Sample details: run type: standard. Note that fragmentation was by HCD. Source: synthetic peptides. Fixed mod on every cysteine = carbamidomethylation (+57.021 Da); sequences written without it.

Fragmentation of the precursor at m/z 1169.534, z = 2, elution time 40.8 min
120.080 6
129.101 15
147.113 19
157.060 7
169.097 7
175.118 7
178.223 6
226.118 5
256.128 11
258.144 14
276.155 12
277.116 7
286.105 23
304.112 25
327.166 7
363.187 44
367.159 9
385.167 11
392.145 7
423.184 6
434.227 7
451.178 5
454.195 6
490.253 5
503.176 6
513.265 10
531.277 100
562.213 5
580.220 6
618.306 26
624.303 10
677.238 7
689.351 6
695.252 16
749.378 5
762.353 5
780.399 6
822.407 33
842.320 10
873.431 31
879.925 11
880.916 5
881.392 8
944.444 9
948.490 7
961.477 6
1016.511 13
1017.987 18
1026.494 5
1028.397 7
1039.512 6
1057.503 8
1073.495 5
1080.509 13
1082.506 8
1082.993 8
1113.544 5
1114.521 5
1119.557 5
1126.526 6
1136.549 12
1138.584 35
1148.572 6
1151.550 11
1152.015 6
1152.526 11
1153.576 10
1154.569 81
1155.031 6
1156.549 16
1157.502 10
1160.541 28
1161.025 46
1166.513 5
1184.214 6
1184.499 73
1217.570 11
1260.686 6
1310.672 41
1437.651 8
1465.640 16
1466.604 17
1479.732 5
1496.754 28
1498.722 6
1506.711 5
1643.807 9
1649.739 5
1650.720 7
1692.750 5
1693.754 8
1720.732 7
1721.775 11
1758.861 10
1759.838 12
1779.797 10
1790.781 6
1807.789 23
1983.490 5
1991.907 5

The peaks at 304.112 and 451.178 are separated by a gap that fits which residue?
Observed difference: 147.066. Matching residue: phenylalanine (F). Residue mass: 147.068.

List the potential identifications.
SSEFEDFWRPPSPSASPASEK [secure, 99%]

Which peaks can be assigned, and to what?
120.080 (immonium F), 129.101 (y_1-H2O+), 147.113 (y_1+), 157.060 (b_2-H2O+), 169.097 (internal-PA), 256.128 (internal-PSA), 258.144 (y_2-H2O+), 276.155 (y_2+), 277.116 (internal-EF), 286.105 (b_3-H2O+), 304.112 (b_3+), 327.166 (internal-ASPA), 363.187 (y_3+), 392.145 (internal-FED), 423.184 (a_4+), 434.227 (y_4+), 451.178 (b_4+), 490.253 (internal-FWR), 513.265 (y_5-H2O+), 531.277 (y_5+), 562.213 (b_5-H2O+), 580.220 (b_5+), 618.306 (y_6+), 677.238 (b_6-H2O+), 689.351 (y_7+), 695.252 (b_6+), 822.407 (y_15++), 842.320 (b_7+), 873.431 (y_9+), 879.925 (y_16++), 944.444 (y_17++), 1017.987 (y_18++), 1028.397 (b_8+), 1039.512 (y_11-H2O+), 1057.503 (y_11+), 1073.495 (y_19-H2O++), 1082.506 (y_19++), 1136.549 (y_12-H2O+), 1154.569 (y_12+), 1160.541 (p-H2O++), 1161.025 (p-NH3++), 1184.499 (b_9+), 1310.672 (y_13+), 1437.651 (a_12+), 1465.640 (b_12+), 1479.732 (y_14-NH3+), 1496.754 (y_14+), 1643.807 (y_15+), 1649.739 (b_14+), 1720.732 (b_15+), 1758.861 (y_16+), 1779.797 (a_16+), 1790.781 (b_16-NH3+), 1807.789 (b_16+)